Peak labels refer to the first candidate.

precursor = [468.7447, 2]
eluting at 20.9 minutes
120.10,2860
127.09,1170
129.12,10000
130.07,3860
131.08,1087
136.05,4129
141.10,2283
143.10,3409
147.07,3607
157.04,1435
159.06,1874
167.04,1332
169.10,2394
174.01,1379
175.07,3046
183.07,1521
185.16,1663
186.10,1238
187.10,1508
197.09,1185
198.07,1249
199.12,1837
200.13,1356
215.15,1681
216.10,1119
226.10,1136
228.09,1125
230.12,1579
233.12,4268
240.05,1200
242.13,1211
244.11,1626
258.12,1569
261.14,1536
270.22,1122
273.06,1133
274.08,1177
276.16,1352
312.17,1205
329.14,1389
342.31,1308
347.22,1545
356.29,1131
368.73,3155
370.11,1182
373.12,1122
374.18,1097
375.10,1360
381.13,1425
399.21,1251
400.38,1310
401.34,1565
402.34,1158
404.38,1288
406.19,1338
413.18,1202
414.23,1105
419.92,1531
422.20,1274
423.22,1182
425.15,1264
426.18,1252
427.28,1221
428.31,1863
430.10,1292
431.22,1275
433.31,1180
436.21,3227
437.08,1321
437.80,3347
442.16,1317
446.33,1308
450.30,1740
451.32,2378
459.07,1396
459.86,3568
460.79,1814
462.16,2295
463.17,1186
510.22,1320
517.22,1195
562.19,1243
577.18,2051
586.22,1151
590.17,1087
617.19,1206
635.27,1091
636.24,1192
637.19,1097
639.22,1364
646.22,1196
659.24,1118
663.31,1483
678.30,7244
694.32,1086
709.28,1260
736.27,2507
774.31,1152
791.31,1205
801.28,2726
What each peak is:
y1: 147.07
y2: 276.16
y5: 562.19
y6: 709.28
b2: 228.09
b3: 375.10
b4: 462.16
b5: 590.17
y1-H2O: 129.12
y3 or a3: 347.22
p-H2O++: 459.86
immonium F: 120.10
Match: QVFSQAEK - 90%
Modified residues: none
Elemental formula: C41H65N11O14
Matched intensity: 18%
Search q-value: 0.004
Precursor neutral mass: 935.475 Da

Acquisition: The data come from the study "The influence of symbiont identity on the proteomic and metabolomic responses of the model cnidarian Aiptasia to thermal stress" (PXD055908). The sample was obtained from Exaiptasia diaphana. Experimental condition: material: host tissue fraction (symbionts removed). Peptides were produced with trypsin as the protease. The instrument was Orbitrap Fusion Lumos, and the fragmentation method was HCD. The fragment scans are low resolution (about ±0.5 m/z).